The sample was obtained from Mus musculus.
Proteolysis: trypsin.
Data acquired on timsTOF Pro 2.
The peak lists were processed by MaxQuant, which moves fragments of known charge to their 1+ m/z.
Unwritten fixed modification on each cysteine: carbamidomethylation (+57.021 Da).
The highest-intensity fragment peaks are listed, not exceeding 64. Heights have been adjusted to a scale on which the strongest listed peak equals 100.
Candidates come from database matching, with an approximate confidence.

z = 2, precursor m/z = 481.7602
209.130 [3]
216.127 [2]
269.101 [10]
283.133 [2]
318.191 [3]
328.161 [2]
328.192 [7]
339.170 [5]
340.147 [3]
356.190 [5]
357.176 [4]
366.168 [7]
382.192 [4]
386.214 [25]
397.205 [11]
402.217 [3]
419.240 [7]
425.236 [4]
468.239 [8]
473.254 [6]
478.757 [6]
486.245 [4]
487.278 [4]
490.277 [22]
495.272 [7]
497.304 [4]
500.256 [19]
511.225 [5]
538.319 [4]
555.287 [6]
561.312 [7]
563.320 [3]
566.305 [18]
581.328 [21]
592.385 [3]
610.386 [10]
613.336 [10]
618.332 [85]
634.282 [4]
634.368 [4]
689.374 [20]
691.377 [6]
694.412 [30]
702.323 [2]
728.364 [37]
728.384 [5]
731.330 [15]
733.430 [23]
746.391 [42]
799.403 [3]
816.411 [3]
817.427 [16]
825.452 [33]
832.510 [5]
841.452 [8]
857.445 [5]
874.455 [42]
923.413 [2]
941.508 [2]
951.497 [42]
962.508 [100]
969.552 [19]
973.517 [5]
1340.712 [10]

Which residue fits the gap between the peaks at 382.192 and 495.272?
For a gap of 113.080, the match is leucine or isoleucine (L/I), with residue mass 113.084.

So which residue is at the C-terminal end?
Residue: lysine (K).

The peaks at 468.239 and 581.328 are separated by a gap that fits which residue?
The spacing comes out at 113.089. That corresponds to leucine or isoleucine (L/I), residue mass 113.084.

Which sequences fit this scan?
HMILAYSK (almost certain, 99%)

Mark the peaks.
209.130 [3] unassigned
216.127 [2] unassigned
269.101 [10] unassigned
283.133 [2] unassigned
318.191 [3] unassigned
328.161 [2] unassigned
328.192 [7] unassigned
339.170 [5] unassigned
340.147 [3] unassigned
356.190 [5] b6-H2O^2
357.176 [4] unassigned
366.168 [7] unassigned
382.192 [4] b3
386.214 [25] unassigned
397.205 [11] y3
402.217 [3] unassigned
419.240 [7] unassigned
425.236 [4] unassigned
468.239 [8] y4
473.254 [6] precursor-NH3^2
478.757 [6] unassigned
486.245 [4] unassigned
487.278 [4] unassigned
490.277 [22] unassigned
495.272 [7] b4
497.304 [4] unassigned
500.256 [19] unassigned
511.225 [5] unassigned
538.319 [4] a5
555.287 [6] unassigned
561.312 [7] unassigned
563.320 [3] y5-H2O
566.305 [18] b5
581.328 [21] y5
592.385 [3] unassigned
610.386 [10] unassigned
613.336 [10] unassigned
618.332 [85] unassigned
634.282 [4] unassigned
634.368 [4] unassigned
689.374 [20] unassigned
691.377 [6] unassigned
694.412 [30] y6
702.323 [2] unassigned
728.364 [37] unassigned
728.384 [5] unassigned
731.330 [15] unassigned
733.430 [23] unassigned
746.391 [42] unassigned
799.403 [3] unassigned
816.411 [3] b7
817.427 [16] unassigned
825.452 [33] y7
832.510 [5] unassigned
841.452 [8] unassigned
857.445 [5] unassigned
874.455 [42] unassigned
923.413 [2] unassigned
941.508 [2] unassigned
951.497 [42] unassigned
962.508 [100] precursor
969.552 [19] unassigned
973.517 [5] unassigned
1340.712 [10] unassigned

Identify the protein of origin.
Anaphase-promoting complex subunit 5 (Anapc5, Q8BTZ4), residues 126 to 133.